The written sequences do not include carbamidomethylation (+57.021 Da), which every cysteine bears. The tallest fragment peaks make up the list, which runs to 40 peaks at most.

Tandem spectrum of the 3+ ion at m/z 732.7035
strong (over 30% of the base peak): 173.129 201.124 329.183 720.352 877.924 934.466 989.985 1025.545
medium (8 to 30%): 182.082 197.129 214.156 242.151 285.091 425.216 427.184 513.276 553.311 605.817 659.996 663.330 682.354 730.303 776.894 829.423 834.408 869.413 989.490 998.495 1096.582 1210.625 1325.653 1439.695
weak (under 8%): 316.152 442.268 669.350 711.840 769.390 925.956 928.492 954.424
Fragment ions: a2 = 173.129; y1 = 182.082; internal PV = 197.129; b2 = 201.124; internal IQ-CO = 214.156; internal IQ = 242.151; internal ISD = 316.152; b3 = 329.183; y3 = 425.216; b4 = 442.268; y8 2+ = 513.276; y4 = 553.311; y10 2+ = 605.817; y11 2+ = 663.330; y5 = 682.354; y12-NH3 2+ = 711.840; y12 2+ = 720.352; y13 2+ = 776.894; y6 = 829.423; y14 2+ = 834.408; y15-NH3 2+ = 869.413; y15 2+ = 877.924; y16-NH3 2+ = 925.956; y7 = 928.492; y16 2+ = 934.466; y17-H2O 2+ = 989.490; y17-NH3 2+ = 989.985; y17 2+ = 998.495; y8 = 1025.545; y9 = 1096.582; y10 = 1210.625; y11 = 1325.653; y12 = 1439.695
Proposed peptides:
* SIQISDINDNAPVFEKSRY (prob. 0.99)
Chemical formula: C96H150N26O33 | Precursor mass error: +1.3 ppm | Explained intensity: 92% | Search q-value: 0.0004 | Organism: Homo sapiens

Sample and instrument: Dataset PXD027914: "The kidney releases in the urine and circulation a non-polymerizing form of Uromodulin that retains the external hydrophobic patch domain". The sample originates from Homo sapiens. The study asks whether a non-polymerizing form of uromodulin that keeps the external hydrophobic patch (THP+EHP) exists in urine and serum. Uromodulin was immunoprecipitated from human urine (after removing polymerizing THP) or from serum and digested with trypsin or chymotrypsin to map its C terminus by LC-MS/MS with different fragmentation modes. Conditions of this sample: method: Orbitrap Fusion Lumos, chymotrypsin digest, EThcD. Digestion was done with chymotrypsin. Fragmented using HCD.